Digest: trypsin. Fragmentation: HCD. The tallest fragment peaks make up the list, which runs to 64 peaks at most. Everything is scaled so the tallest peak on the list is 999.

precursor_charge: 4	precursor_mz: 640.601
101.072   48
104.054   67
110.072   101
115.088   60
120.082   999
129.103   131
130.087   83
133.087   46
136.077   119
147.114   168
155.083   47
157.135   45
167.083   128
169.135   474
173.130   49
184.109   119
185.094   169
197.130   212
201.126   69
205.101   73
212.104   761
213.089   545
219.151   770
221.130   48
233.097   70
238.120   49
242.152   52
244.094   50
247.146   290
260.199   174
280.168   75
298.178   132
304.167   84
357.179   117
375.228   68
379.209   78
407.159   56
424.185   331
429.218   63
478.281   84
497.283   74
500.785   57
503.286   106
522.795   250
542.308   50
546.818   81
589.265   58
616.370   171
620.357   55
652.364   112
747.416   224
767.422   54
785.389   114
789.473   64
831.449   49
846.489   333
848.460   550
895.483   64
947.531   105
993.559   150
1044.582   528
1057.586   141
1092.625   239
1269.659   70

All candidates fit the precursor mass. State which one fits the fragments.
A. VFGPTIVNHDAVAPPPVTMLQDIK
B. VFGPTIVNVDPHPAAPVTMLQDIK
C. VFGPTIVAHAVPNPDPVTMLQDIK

Candidate C.

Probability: 0.99
Matched peaks: imm Q = 101.072, imm M = 104.054, imm H = 110.072, imm F = 120.082, y(1)-18 = 129.103, y(1)-17 = 130.087, y(1) = 147.114, int. GP = 155.083, int. VP-28 = 169.135, int. VT-28 = 173.130, int. PN-28 = 184.109, int. PD-28 = 185.094, int. VP = 197.130, int. VT = 201.126, int. TM-28 = 205.101, int. PN = 212.104, int. PD = 213.089, a(2) = 219.151, int. TM = 233.097, int. LQ = 242.152, int. QD = 244.094, b(2) = 247.146, y(2) = 260.199, int. PVT-18 = 280.168, int. PVT = 298.178, b(3) = 304.167, int. LQD = 357.179, y(3) = 375.228, int. VAHA = 379.209, int. PNPD = 424.185, int. PVTM = 429.218, b(10)^2 = 497.283, y(4) = 503.286, y(9)^2 = 522.795, int. PVTML = 542.308, b(11)^2 = 546.818, y(5) = 616.370, b(13)^2 = 652.364, y(6) = 747.416, y(7) = 848.460, y(8) = 947.531, b(10) = 993.559, y(9) = 1044.582, b(11) = 1092.625